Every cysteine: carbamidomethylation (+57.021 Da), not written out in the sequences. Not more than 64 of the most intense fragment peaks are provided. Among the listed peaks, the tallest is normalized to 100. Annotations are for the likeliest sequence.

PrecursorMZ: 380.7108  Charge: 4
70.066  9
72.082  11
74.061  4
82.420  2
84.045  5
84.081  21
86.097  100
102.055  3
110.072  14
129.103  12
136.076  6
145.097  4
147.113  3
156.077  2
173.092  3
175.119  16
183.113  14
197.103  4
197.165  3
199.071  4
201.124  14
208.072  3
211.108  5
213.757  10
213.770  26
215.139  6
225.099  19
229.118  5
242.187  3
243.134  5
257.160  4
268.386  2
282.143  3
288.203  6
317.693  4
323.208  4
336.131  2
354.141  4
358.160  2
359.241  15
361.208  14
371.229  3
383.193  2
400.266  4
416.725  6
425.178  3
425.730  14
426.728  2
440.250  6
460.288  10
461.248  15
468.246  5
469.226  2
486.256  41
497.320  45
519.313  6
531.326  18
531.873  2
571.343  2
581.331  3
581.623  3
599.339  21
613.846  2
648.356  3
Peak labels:
- 175.119: y1 +R
- 400.266: y3 +PK
- 497.320: y4 +P
- 317.693: y5(2+) +H
- 361.208: y6(2+) +S
- 425.730: y7(2+) +E
- 461.248: y8(2+) +A
- 242.187: b2 +KL
- 371.229: b3 +E
- 486.256: b4 +D
- 599.339: b5 +L
- 416.725: y7-H2O(2+)
- 468.246: b4-H2O
- 469.226: b4-NH3
- 581.331: b5-H2O
- 571.343: a5
- 197.103: SH-CO internal
- 201.124: DL-CO internal
- 215.139: LE-CO internal
- 225.099: SH internal
- 229.118: DL internal
- 243.134: LE internal
- 323.208: PPK internal
- 336.131: ESH-H2O internal
- 354.141: ESH internal
- 358.160: LED internal
- 425.178: AESH internal
- 70.066: imm. P
- 84.045: imm. E-H2O
- 84.081: imm. K-NH3
- 86.097: imm. L/I
- 102.055: imm. E
- 110.072: imm. H
Top hit: KLEDLAESHPPKR
Reliability: 0.99
Also possible: -
Modified residues: none
Elemental formula: C66H110N20O21
Monoisotopic mass: 1518.8154 Da
Error: -0.9 ppm
Share of listed intensity explained: 68%
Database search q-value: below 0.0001
From protein: Alcohol dehydrogenase (NADP ) (CNAG_01896, J9VUF9)
Location: 286-298
Taxon: Cryptococcus neoformans
Precursor neutral mass: 1518.814 Da
Residues the ladder does not order: K1-L2, P11-K12

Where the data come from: The specimen is from Cryptococcus neoformans VNI. The sample: strain: clinical isolate 2807 (VNI); material: cytoplasmic protein extract of yeast cells; medium: minimal medium. The digestion used trypsin. The experiment used Q Exactive HF as its mass spectrometer.